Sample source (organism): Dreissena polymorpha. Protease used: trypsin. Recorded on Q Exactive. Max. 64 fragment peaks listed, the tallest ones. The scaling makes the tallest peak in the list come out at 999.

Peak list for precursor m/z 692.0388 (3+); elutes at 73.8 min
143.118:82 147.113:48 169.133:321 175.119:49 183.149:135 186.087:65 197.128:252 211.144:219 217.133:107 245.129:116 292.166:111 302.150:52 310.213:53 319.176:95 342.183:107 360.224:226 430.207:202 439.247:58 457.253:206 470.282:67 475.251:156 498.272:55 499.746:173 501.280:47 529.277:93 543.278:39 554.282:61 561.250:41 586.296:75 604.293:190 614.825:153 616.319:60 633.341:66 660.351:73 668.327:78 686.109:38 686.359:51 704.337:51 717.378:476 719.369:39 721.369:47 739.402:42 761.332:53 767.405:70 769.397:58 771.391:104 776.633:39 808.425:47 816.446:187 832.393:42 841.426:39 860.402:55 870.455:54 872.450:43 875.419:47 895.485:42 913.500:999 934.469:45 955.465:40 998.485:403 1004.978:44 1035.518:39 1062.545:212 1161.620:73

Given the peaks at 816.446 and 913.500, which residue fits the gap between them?
Observed 97.054, residue mass 97.053, matched to proline (P).

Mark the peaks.
147.113 (y1); 360.224 (y4); 475.251 (y5); 604.293 (y6); 717.378 (y7); 816.446 (y8); 913.500 (y9); 457.253 (y9(2+)); 292.166 (b2); 633.341 (b5); 1062.545 (b9); 1161.620 (b10); 895.485 (y9-18); 498.272 (y10-17(2+)); 616.319 (b5-17); 686.359 (precursor-17(3+)); 169.133 (int(VP-28)); 183.149 (int(PL-28)); 186.087 (int(GQ)); 197.128 (int(VP)); 211.144 (int(PL)); 217.133 (int(PF-28)); 245.129 (int(PF)); 302.150 (int(PFG)); 310.213 (int(PVI)); 342.183 (int(PLM)); 430.207 (int(PFGQ)); 470.282 (int(KPLM)); 529.277 (int(PFGQV)); 554.282 (int(PVIED))

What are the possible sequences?
YKPLMPFGQVPVIEDGGVK
Confidence: 99%

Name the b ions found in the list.
b2, b5, b9 and b10.

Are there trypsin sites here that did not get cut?
The peptide contains none.

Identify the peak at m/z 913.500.
m/z 913.500 represents y9, namely the last 9 residues (PVIEDGGVK), charge 1+.

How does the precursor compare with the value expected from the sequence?
m/z calculated: 692.0396. Resulting error: -1.1 ppm.